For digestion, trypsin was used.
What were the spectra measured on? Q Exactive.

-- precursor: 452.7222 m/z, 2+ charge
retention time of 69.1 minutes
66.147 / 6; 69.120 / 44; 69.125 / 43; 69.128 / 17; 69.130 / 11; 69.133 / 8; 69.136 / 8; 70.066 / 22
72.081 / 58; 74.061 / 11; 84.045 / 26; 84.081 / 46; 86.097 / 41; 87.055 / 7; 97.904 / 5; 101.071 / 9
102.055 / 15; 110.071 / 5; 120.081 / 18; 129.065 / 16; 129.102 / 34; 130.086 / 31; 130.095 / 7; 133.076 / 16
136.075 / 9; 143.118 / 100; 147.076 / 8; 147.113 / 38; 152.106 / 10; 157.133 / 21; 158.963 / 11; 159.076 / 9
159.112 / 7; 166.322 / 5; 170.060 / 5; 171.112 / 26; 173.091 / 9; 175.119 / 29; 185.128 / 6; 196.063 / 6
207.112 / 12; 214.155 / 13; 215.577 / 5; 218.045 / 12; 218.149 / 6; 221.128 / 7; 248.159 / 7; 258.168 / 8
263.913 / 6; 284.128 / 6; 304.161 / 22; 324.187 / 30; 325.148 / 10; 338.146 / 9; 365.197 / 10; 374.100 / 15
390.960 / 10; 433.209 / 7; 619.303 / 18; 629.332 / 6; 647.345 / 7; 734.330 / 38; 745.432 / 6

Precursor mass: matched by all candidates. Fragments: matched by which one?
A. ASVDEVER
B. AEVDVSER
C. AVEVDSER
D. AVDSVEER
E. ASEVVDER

It is D, AVDSVEER. Matches among the b and y ions: 3 for A, 2 for B, 4 for C, 6 for D and 3 for E.

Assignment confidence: confident
Fragment assignments:
mz,ion
72.081,immonium V
84.045,immonium E-H2O
102.055,immonium E
143.118,a_2
171.112,b_2
175.119,y_1
304.161,y_2
433.209,y_3
619.303,y_5
734.330,y_6